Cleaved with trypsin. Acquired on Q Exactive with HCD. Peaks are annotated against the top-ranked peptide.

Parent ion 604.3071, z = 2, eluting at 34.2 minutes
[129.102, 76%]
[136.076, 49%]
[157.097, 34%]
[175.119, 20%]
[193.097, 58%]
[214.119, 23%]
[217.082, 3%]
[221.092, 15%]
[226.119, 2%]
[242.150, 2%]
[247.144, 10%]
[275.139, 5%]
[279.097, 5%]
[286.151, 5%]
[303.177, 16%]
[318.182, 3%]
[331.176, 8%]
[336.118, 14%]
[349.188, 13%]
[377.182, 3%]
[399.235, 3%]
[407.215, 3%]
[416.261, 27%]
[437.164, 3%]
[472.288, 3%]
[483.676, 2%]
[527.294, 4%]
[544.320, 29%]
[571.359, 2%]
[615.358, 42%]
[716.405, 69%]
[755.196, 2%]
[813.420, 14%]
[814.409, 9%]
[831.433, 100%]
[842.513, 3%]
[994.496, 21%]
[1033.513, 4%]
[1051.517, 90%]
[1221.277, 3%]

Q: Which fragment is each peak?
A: 175.119 y1, 303.177 y2, 416.261 y3, 544.320 y4, 615.358 y5, 716.405 y6, 831.433 y7, 994.496 y8, 1051.517 y9, 157.097 b2, 214.119 b3, 377.182 b4, 286.151 y2-NH3, 399.235 y3-NH3, 527.294 y4-NH3, 813.420 y7-H2O, 814.409 y7-NH3, 407.215 y7-H2O 2+, 129.102 a2, 349.188 a4, 193.097 internal GY-CO, 217.082 internal DT, 221.092 internal GY, 242.150 internal QL, 279.097 internal YD, 336.118 internal GYD, 437.164 internal GYDT, 136.076 Y immonium

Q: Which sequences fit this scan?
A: GVGYDTAQLQR
Confidence in the match: 0.99

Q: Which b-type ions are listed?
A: b2, b3 and b4.

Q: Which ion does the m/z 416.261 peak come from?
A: m/z: 416.261 | Ion: y3 | Description: the last 3 residues (LQR), charge 1+

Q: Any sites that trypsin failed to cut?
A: Zero.